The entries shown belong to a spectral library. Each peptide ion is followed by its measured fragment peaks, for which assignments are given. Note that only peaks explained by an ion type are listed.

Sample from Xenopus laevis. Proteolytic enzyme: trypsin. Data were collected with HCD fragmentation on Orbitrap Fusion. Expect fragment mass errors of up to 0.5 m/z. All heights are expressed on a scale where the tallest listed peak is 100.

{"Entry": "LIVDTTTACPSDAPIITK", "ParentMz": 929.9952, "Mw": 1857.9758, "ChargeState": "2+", "mzs": [129.19, 199.13, 227.20, 298.13, 361.16, 413.13, 441.20, 553.31, 571.28, 572.31, 625.37, 642.33, 726.32, 757.57, 797.39, 941.51, 942.41, 1044.46, 1045.47, 1115.54, 1116.51, 1216.64, 1317.58, 1318.60, 1418.73, 1419.74, 1533.66, 1534.76], "intensities": [28, 69, 76, 19, 12, 14, 13, 20, 75, 21, 15, 39, 11, 13, 12, 100, 42, 75, 54, 60, 39, 56, 48, 31, 20, 12, 25, 20], "ann": ["y(1)-H2O", "a(2)", "b(2)", "a(3)", "y(3)", "a(4)", "b(4)", "y(5)-H2O", "y(5)", "y(5) iso1", "b(6)-H2O or y(6)-NH3", "y(6)", "b(7)-H2O", "y(7)", "b(8)-H2O", "y(9)", "y(9) iso1", "y(10)", "y(10) iso1", "y(11)", "y(11) iso1", "y(12)", "y(13)", "y(13) iso1", "y(14)", "y(14) iso1", "y(15)", "y(15) iso1"]}
Match probability: 99%

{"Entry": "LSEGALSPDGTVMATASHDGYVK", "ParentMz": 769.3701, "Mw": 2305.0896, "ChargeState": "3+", "mzs": [129.09, 147.03, 173.10, 183.16, 201.15, 312.17, 430.16, 440.12, 458.19, 466.20, 553.25, 571.20, 581.25, 640.29, 718.33, 719.21, 805.42, 816.08, 825.04, 868.35, 876.35, 925.11, 977.48, 978.50, 1048.45, 1049.51, 1179.47, 1180.52, 1278.56, 1279.55, 1379.62], "intensities": [35, 18, 28, 22, 30, 23, 22, 35, 22, 14, 12, 15, 14, 12, 16, 21, 27, 25, 100, 48, 26, 15, 32, 14, 43, 36, 65, 26, 21, 18, 9], "ann": ["y(1)-H2O", "y(1)", "a(2)", "b(2)-H2O", "b(2)", "b(3)-H2O", "a(5)", "b(5)-H2O", "b(5)", "y(4)", "b(6)-H2O", "b(6)", "y(5)", "b(7)-H2O or y(12)²⁺", "y(6)", "y(14)²⁺", "y(7)", "y(16)-H2O²⁺", "y(16)²⁺", "y(17)²⁺", "y(8)", "y(18)²⁺", "y(9)", "y(9) iso1", "y(10)", "y(10) iso1", "y(11)", "y(11) iso1", "y(12)", "y(12) iso1", "y(13)"]}
Match probability: 99%